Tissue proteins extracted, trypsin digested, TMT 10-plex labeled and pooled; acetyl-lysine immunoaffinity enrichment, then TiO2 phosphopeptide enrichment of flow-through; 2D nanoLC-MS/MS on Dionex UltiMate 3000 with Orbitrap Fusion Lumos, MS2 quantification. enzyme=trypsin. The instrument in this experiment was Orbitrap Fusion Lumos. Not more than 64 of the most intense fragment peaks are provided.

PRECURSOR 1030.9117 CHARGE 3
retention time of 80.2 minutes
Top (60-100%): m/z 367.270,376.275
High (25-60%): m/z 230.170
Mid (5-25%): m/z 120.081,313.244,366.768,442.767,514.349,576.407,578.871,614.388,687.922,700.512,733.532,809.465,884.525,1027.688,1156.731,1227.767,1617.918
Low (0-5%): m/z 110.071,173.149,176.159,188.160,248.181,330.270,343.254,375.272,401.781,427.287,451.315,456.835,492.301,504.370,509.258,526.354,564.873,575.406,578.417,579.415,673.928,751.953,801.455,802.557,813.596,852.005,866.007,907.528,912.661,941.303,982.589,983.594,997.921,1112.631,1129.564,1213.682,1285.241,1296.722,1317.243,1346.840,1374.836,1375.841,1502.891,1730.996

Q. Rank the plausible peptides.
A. [+229.1629]-LK[+229.1629]LVDEAFQDLM[+15.9949]TEVC[+47.9847]K[+229.1629]K[+229.1629] (high, 90%)

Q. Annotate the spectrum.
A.
367.27  y2²⁺
376.28  y1
230.17  intact tag
809.47  b10²⁺
1027.69  b5
733.53  y2
884.53  y3
514.35  b5²⁺
614.39  b7²⁺
1156.73  b6
442.77  y3²⁺
1617.92  b10
1227.77  b7
578.87  b6²⁺
120.08  immonium F
687.92  b8²⁺
700.51  b2
912.66  b4
866.01  b11²⁺
1375.84  b8 M+1
813.60  b3
751.95  b9²⁺
1502.89  b9
1213.68  y6
1346.84  a8
509.26  internal C[+47.9847]K[+229.1629]
983.59  y4
1374.84  b8
343.25  b1
1112.63  y5
1731.00  b11
456.84  b4²⁺
492.30  y4²⁺
1296.72  y7-CH4SO

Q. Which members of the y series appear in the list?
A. y1, y2, y3, y4, y5 and y6.

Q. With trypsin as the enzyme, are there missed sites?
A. 2 altogether: after K2 and K17.